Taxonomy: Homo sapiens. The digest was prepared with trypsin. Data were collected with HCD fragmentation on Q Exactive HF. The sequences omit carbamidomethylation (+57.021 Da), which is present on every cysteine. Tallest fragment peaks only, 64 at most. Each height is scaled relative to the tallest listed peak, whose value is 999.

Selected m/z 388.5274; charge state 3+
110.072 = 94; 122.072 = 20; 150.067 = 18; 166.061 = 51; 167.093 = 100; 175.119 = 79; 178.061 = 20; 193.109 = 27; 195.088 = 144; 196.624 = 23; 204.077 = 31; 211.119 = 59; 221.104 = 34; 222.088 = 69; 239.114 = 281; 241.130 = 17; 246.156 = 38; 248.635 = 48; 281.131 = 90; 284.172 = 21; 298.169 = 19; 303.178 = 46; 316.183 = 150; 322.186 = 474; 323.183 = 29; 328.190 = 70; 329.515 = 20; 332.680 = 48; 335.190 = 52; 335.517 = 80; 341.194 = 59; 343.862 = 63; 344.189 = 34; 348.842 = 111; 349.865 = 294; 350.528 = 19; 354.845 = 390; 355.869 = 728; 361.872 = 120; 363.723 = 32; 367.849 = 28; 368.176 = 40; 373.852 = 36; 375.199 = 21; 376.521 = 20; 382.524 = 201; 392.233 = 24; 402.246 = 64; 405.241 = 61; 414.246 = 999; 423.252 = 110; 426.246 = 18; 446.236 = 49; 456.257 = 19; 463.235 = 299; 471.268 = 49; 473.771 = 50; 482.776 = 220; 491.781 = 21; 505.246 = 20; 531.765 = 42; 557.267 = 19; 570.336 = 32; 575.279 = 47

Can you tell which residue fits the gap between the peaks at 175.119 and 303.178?
With a residue mass of 128.059, glutamine (Q) matches the gap of 128.059.

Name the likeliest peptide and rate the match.
THTRVS[+79.9663]VQR
Certainty: high

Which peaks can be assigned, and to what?
110.072: H immonium; 175.119: y1; 211.119: a2; 221.104: b2-H2O; 239.114: b2; 248.635: b4++; 298.169: b5++; 303.178: y2; 332.680: b6-H3PO4++; 354.845: y8+++; 355.869: prec-H3PO4+++; 363.723: y6-H3PO4++; 382.524: prec-H2O+++; 402.246: y3; 414.246: y7-H3PO4++; 463.235: y7++; 471.268: y4-H3PO4; 482.776: y8-H3PO4++; 531.765: y8++; 570.336: y5-H3PO4